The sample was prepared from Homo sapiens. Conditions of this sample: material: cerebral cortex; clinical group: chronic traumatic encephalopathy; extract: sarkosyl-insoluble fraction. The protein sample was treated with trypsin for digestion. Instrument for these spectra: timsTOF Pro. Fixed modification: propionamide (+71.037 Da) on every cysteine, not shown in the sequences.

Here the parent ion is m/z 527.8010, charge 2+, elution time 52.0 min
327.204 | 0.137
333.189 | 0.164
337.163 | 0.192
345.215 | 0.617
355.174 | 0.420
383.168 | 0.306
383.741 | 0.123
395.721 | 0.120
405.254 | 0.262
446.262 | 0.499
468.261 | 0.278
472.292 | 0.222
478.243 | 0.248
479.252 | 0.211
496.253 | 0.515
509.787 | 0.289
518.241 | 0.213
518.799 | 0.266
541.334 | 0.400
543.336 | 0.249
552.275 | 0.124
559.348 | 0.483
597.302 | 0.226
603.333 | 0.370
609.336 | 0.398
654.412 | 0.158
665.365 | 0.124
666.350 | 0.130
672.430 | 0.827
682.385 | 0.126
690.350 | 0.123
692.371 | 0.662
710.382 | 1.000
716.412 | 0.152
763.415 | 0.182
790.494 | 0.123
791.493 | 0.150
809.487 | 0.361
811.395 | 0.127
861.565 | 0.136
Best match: GSTHILTPTK
Reliability: very high
Calculated monoisotopic mass: 1053.5819 Da
Error: +5.3 ppm
Backbone bonds with an ion: 5 of 9
Protein: Isoform 2 of Syntaxin-binding protein 1 (STXBP1, P61764-2)
Position in protein: 568-577
Observed mass: 1053.587 Da
Termini: one end was not made by the enzyme
Stretches of unproven order: G1-T3, P8-K10
Annotation:
327.204 | 0.137 y3-H2O
333.189 | 0.164 ?
337.163 | 0.192 ?
345.215 | 0.617 y3
355.174 | 0.420 a4
383.168 | 0.306 b4
383.741 | 0.123 ?
395.721 | 0.120 ?
405.254 | 0.262 y7^2+
446.262 | 0.499 y4
468.261 | 0.278 a5
472.292 | 0.222 ?
478.243 | 0.248 b5-H2O
479.252 | 0.211 ?
496.253 | 0.515 b5
509.787 | 0.289 ?
518.241 | 0.213 ?
518.799 | 0.266 precursor-H2O^2+
541.334 | 0.400 y5-H2O
543.336 | 0.249 ?
552.275 | 0.124 ?
559.348 | 0.483 y5
597.302 | 0.226 ?
603.333 | 0.370 ?
609.336 | 0.398 b6
654.412 | 0.158 y6-H2O
665.365 | 0.124 ?
666.350 | 0.130 ?
672.430 | 0.827 y6
682.385 | 0.126 ?
690.350 | 0.123 ?
692.371 | 0.662 b7-H2O
710.382 | 1.000 b7
716.412 | 0.152 ?
763.415 | 0.182 ?
790.494 | 0.123 ?
791.493 | 0.150 ?
809.487 | 0.361 y7
811.395 | 0.127 ?
861.565 | 0.136 ?